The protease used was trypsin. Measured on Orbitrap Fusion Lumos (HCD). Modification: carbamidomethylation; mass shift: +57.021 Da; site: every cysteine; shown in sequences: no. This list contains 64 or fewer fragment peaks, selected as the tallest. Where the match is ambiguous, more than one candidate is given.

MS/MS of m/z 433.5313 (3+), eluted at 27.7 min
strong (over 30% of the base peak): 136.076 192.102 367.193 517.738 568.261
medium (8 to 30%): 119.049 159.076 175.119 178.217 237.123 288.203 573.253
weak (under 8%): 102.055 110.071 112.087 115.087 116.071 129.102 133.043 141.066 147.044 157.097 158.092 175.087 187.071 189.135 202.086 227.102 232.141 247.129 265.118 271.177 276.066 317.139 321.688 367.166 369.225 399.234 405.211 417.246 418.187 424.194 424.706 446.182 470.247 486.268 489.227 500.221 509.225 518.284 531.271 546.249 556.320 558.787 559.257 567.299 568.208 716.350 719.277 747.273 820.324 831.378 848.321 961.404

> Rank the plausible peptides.
YTGEDCRELR
Posterior probability: 99%

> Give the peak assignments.
136.076 -> imm Y; 517.738 -> y8++; 568.261 -> y9++; 367.193 -> y5++; 288.203 -> y2+; 237.123 -> a2+; 175.119 -> y1+; 159.076 -> internal TG; 831.378 -> y6-NH3+; 417.246 -> y3+; 424.706 -> y6++; 265.118 -> b2+; 446.182 -> internal CRE; 187.071 -> internal GE; 559.257 -> y9-H2O++; 716.350 -> y5-NH3+; 141.066 -> internal TG-H2O; 556.320 -> y4-NH3+; 102.055 -> imm E; 489.227 -> y7++; 158.092 -> y1-NH3+; 509.225 -> y8-NH3++; 317.139 -> internal CR; 112.087 -> imm R-NH3; 399.234 -> y3-H2O+; 276.066 -> internal DC; 133.043 -> imm C(cam); 271.177 -> y2-NH3+

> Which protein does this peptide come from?
Tenascin-R (TNR, Q92752, Homo sapiens), residues 256 to 265 (shared; other genes: 1).